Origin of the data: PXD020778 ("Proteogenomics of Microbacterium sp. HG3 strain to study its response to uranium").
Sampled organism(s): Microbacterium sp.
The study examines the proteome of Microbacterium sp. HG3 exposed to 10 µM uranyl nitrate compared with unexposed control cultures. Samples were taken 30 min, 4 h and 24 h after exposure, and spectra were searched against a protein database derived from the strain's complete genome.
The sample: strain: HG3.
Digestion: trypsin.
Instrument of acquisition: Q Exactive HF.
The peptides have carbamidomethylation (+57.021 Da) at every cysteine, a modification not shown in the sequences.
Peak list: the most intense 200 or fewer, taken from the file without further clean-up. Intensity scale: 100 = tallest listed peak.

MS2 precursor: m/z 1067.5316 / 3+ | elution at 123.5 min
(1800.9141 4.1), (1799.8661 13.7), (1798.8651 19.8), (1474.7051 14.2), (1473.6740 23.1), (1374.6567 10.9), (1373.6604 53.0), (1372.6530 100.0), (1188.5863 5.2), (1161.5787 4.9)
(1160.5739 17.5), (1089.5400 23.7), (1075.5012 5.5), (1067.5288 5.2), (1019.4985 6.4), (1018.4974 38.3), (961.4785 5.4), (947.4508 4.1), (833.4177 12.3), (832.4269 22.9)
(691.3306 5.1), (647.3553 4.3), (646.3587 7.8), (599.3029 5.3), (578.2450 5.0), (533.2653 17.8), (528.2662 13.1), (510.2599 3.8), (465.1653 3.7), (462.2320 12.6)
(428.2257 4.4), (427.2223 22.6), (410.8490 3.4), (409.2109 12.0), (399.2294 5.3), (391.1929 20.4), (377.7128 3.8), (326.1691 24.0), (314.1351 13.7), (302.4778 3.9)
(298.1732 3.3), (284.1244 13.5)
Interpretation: YADDLLAAGGAGLITPDITPDAAGEWIAASER
Reliability: very strong, 99%
Also possible: nothing close
Elemental formula: C141H218N36O49 | Calculated mass: 3199.5673 Da | Bonds covered: 19 of 31 | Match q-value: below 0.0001 | Protein: Tryptophan synthase alpha chain (trpA, A0AAJ5VEB7)
Identified fragments: 391.1929 = y3, 462.2320 = y4, 533.2653 = y5, 646.3587 = y6, 832.4269 = y7, 961.4785 = y8, 1089.5400 = y10, 1160.5739 = y11, 1372.6530 = y13, 1473.6740 = y14, 1798.8651 = y17, 465.1653 = b4, 578.2450 = b5, 691.3306 = b6, 833.4177 = b8, 947.4508 = b10, 1018.4974 = b11, 1075.5012 = b12, 1188.5863 = b13, 1067.5288 = precursor³⁺, 284.1244 = internal PDA, 314.1351 = internal TPD, 326.1691 = internal PDI, 427.2223 = internal ITPD, 428.2257 = internal ITPD isotope, 1019.4985 = b11 isotope, 1161.5787 = y11 isotope, 1373.6604 = y13 isotope, 1374.6567 = y13 2nd isotope, 1799.8661 = y17 isotope